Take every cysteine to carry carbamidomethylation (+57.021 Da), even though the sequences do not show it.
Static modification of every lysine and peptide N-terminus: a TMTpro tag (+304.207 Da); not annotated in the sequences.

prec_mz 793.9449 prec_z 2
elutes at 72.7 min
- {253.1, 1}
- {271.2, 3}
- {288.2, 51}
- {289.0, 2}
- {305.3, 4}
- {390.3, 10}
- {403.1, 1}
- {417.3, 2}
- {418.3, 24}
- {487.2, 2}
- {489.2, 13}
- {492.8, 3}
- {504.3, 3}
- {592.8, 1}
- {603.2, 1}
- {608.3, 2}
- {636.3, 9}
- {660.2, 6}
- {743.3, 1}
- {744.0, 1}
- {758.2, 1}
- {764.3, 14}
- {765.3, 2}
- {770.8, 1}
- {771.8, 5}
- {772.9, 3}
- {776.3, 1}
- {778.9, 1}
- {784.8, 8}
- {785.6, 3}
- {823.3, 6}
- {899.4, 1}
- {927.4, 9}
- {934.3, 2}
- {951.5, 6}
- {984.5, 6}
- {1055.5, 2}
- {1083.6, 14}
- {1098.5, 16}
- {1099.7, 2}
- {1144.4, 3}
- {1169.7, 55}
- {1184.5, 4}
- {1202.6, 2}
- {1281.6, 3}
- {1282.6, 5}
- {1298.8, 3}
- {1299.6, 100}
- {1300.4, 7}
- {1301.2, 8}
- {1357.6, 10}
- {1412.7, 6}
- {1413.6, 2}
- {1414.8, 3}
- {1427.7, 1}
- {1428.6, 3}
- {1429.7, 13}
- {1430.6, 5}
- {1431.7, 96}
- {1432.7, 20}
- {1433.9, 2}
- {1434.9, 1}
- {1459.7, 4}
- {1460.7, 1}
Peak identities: {"271.2": "y2-NH3", "288.2": "y2", "390.3": "a1", "403.1": "y3", "418.3": "b1", "489.2": "b2", "504.3": "y4", "608.3": "a3", "636.3": "b3", "660.2": "y6", "764.3": "b4", "765.3": "b4 M+1", "784.8": "prec-H2O 2+", "823.3": "y7", "927.4": "b5", "951.5": "y8", "984.5": "b6", "1083.6": "b7", "1098.5": "y9", "1099.7": "y9 M+1", "1169.7": "y10", "1184.5": "b8", "1281.6": "b9-H2O", "1282.6": "b9-NH3", "1299.6": "b9", "1412.7": "b10", "1413.6": "b10 M+1"}
Peptide call: IAFQYGVTDLR
Confidence: 0.99
Alternatives: none found
Mods: only the fixed ones | Elemental formula: C67[13C]7H116N16[15N]2O20 | Bonds covered: 10 of 10 | Source protein: Myosin-binding protein C, cardiac-type (MYBPC3, Q14896) | Residues: 336-346 | Stretches of unproven order: none

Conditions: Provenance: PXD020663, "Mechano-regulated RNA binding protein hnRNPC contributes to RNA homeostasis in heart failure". The sample is from Homo sapiens. Digestion was done with trypsin. Peptides were fragmented with CID and the spectra were recorded on Orbitrap Fusion Lumos. Low-resolution MS/MS; allow 0.5 m/z on fragment masses.